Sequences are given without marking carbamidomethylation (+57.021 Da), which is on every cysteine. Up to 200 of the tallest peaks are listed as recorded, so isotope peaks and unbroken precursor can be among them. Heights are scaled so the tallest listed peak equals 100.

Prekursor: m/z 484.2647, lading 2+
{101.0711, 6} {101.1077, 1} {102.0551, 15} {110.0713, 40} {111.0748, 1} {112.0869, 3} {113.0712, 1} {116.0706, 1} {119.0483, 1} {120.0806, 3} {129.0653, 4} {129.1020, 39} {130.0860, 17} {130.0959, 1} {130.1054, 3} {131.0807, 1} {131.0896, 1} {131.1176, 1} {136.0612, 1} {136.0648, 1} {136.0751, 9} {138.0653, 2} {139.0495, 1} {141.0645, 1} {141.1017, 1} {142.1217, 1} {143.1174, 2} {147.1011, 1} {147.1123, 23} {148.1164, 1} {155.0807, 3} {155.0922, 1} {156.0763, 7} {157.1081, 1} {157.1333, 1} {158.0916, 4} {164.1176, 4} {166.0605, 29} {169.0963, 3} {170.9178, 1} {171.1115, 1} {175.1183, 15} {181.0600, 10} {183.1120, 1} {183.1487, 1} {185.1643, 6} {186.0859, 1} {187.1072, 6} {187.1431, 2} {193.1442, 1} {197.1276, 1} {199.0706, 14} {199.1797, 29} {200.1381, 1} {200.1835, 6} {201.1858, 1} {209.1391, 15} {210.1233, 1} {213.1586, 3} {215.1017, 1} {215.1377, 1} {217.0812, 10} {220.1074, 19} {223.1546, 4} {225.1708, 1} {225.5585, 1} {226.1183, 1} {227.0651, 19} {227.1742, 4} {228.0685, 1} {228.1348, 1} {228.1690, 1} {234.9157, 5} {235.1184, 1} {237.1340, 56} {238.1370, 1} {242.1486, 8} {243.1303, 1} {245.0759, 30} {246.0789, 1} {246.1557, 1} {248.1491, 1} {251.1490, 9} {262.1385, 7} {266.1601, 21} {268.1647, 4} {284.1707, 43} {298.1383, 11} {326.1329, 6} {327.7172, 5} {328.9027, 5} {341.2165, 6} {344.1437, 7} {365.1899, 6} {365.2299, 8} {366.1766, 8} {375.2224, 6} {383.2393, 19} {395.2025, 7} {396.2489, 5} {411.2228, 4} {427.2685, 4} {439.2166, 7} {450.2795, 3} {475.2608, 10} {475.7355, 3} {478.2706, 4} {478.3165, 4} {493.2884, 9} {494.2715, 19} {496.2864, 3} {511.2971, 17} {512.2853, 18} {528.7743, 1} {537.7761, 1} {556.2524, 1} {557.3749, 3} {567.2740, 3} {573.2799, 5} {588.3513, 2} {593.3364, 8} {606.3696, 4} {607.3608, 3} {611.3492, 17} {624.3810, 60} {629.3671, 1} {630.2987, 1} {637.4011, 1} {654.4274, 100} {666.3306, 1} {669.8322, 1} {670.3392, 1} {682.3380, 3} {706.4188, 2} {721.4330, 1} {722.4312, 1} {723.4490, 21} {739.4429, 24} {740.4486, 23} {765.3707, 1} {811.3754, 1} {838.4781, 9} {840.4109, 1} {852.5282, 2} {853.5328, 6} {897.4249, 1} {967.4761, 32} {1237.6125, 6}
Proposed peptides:
1. EDVLQVHK (prob. 99%)
Modified residues: none; Elemental formula: C42H70N12O14; Calculated monoisotopic mass: 966.5134 Da; Precursor mass error: +1.4 ppm; Intensity explained: 42%; Bond coverage: 7 of 7; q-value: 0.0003; Source protein: Nck-associated protein 1-like (NCKAP1L, P55160); Order not fixed by the main ion series: none
Marked peaks: 101.07 -> imm. Q; 101.11 -> imm. K; 102.06 -> a1; 110.07 -> imm. H; 111.07 -> imm. H 13C; 129.10 -> y1-H2O; 130.09 -> y1-NH3; 130.11 -> y1-H2O 13C; 147.11 -> y1; 148.12 -> y1 13C; 217.08 -> a2; 227.07 -> b2-H2O; 228.07 -> b2-H2O 13C; 245.08 -> b2; 246.08 -> b2 13C; 266.16 -> y2-H2O; 284.17 -> y2; 326.13 -> b3-H2O; 341.22 -> int VLQ; 344.14 -> b3; 365.19 -> int QVH; 365.23 -> y3-H2O; 383.24 -> y3; 439.22 -> b4-H2O; 475.26 -> p-H2O^2+; 493.29 -> y4-H2O; 494.27 -> y4-NH3; 511.30 -> y4; 567.27 -> b5-H2O; 624.38 -> y5; 706.42 -> y6-NH3; 723.45 -> y6; 838.48 -> y7

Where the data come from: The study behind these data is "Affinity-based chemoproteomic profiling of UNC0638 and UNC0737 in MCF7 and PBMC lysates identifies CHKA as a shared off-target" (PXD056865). The biological source of the sample is Homo sapiens. Sample details: strain: peripheral blood mononuclear cells; material: whole cell lysate; extract: affinity pull-down on immobilised UNC0965 (biotinylated UNC0638). The digesting enzyme was trypsin. MS used: Q Exactive. The peak lists were processed by MaxQuant, which moves fragments of known charge to their 1+ m/z.